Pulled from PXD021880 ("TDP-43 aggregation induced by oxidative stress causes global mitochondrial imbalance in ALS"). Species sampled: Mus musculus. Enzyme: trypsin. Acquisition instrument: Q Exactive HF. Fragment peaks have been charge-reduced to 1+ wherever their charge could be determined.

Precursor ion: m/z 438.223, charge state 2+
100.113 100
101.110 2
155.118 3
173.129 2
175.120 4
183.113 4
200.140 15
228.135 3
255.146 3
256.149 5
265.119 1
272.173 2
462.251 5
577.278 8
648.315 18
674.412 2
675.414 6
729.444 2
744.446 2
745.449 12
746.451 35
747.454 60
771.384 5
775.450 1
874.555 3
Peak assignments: {"y1": 175.12, "y3": 462.25, "y4": 577.28, "y5": 648.32, "b2": 228.14, "a2": 200.14}
First choice: NLADC[Propionamide]LR
P(correct): 75%